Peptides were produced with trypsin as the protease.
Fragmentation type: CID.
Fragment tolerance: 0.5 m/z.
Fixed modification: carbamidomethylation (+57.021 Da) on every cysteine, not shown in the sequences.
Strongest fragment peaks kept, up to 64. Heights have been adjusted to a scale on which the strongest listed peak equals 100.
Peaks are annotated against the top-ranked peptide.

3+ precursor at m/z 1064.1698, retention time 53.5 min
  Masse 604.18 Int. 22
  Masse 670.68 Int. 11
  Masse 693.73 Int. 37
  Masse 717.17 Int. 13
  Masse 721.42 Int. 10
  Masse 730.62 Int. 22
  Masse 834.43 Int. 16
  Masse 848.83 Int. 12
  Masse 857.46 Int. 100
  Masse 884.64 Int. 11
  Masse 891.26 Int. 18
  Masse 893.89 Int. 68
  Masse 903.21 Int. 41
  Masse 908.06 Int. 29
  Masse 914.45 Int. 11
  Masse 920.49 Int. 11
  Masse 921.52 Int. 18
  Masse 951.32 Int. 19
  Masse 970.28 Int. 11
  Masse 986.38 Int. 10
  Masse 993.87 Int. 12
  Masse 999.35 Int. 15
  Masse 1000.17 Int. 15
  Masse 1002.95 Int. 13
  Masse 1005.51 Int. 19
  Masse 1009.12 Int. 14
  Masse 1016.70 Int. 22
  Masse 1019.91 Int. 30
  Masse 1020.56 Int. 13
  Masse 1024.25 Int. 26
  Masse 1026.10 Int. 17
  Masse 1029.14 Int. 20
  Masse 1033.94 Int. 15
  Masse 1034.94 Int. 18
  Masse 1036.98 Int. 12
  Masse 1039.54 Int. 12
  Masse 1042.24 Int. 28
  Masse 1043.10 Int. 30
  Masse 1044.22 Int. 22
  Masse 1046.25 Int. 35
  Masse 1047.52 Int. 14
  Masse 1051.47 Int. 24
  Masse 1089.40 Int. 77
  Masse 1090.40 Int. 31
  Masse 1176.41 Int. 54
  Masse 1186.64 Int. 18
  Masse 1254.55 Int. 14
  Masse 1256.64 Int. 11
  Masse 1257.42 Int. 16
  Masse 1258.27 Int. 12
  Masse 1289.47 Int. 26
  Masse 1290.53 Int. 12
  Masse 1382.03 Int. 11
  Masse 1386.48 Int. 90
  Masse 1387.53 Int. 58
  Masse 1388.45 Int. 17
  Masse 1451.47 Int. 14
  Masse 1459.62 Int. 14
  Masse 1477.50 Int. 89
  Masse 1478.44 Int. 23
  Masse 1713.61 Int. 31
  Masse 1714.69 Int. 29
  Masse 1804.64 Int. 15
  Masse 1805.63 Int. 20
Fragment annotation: [(604.18, "y5+"), (693.73, "y13++"), (717.17, "y6+"), (857.46, "y16++"), (891.26, "y8+"), (893.89, "b18-H2O++"), (903.21, "b18++"), (908.06, "y17++"), (951.32, "b19++ or y18++"), (1051.47, "y20++ or b21++"), (1089.40, "y10+ or b11+"), (1176.41, "y11+ or b12+"), (1289.47, "y12+ or b13+"), (1386.48, "y13+"), (1387.53, "y13+ iso1"), (1451.47, "b29++"), (1477.50, "b15+"), (1478.44, "b15+ iso1"), (1713.61, "y16+"), (1714.69, "y16+ iso1"), (1804.64, "b18+"), (1805.63, "b18+ iso1")]
Best candidate: RSN(+0.98)SVDTGPSSSLSTPTEPLSPTSSLGEERN
ID confidence: 30%
Could also be: R(+0.98)SNSVDTGPSSSLSTPTEPLSPTSSLGEERN, probability 10%
Same sequence; the site is what is uncertain.